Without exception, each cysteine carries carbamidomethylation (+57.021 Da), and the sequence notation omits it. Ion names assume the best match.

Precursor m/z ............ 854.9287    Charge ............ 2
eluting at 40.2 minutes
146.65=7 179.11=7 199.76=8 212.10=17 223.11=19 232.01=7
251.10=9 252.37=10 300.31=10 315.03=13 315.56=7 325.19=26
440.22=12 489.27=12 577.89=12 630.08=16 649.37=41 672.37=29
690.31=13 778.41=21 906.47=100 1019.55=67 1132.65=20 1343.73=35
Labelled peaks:
649.37 → y5
778.41 → y6
906.47 → y7
1019.55 → y8
1132.65 → y9
1343.73 → y11
672.37 → y11^2+
251.10 → b2
690.31 → b6
223.11 → a2
212.10 → internal PN
325.19 → internal PNL
440.22 → internal DPNL
Top hit: SYDPNLIQEPTIYR (prob. 99%)
PTMs: none
Molecular formula: C77H117N19O25
Monoisotopic mass: 1707.8468 Da
Precursor error: -2.3 ppm
Explained intensity: 79%
Bonds covered: 7 of 13
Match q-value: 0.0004
From protein: Cyanate hydratase (CYN, O22683)
Position in protein: 78-91
Observed mass: 1707.843 Da
Order not shown by the fragments: S1-Y2, P4-N5, P10-R14

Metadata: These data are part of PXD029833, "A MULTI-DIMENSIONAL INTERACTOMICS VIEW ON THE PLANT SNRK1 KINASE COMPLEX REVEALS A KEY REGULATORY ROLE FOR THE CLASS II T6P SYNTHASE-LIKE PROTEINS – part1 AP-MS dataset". Biological source: Arabidopsis thaliana. The study maps the protein interaction landscape of the plant SnRK1 kinase complex in Arabidopsis. This part holds affinity purification–mass spectrometry runs of GSrhino-tagged SnRK1 subunits and interactors, expressed in cell cultures or seedlings, with some experiments using DSP cross-linking or digitonin. The peptides result from digestion with trypsin.